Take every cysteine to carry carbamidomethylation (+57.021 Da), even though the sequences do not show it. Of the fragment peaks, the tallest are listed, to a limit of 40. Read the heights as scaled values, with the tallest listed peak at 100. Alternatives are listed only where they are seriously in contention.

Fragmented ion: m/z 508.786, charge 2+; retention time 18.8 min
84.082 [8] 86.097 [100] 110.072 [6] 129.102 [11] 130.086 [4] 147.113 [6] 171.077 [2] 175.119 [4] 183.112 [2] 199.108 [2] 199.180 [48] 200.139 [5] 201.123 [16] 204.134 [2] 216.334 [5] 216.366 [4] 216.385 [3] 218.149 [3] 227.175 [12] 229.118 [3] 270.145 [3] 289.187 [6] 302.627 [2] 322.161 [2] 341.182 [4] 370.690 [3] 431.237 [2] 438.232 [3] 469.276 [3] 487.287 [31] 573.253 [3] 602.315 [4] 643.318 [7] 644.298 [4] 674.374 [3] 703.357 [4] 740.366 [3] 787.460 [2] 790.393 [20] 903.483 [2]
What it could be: {"LLSTDPTAAK": "confident, 99%"}
Modifications: none
Formula: C44H77N11O16
Matched intensity: 82%
Bond coverage: 8 of 9
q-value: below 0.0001
Protein match: AP complex subunit beta (EmuJ_000240100, A0A087W1W6)
Peak annotations: 147.113 -> y1+ | 218.149 -> y2+ | 289.187 -> y3+ | 487.287 -> y5+ | 602.315 -> y6+ | 703.357 -> y7+ | 790.393 -> y8+ | 903.483 -> y9+ | 227.175 -> b2+ | 129.102 -> y1-H2O+ | 130.086 -> y1-NH3+ | 200.139 -> y2-H2O+ | 201.123 -> y2-NH3+ | 469.276 -> y5-H2O+ | 199.180 -> a2+ | 199.108 -> internal PT | 270.145 -> internal PTA | 341.182 -> internal PTAA | 84.082 -> Imm-K-NH3 | 86.097 -> Imm-L/I

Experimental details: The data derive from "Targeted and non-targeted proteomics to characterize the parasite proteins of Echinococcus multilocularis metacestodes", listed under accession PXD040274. The sample analysed here came from Echinococcus multilocularis. The study characterises the proteome of in vitro grown Echinococcus multilocularis metacestodes, comparing vesicle tissue, vesicle fluid and conditioned culture medium, plus vesicle fluid from infected mice, and uses targeted proteomics to follow uptake of HA-tagged antigen B subunits. Sample conditions: material: metacestode vesicle tissue; method: nanoLC C18, Q Exactive, data-dependent label-free. Protein digestion was performed with trypsin. Peptide fragmentation: HCD.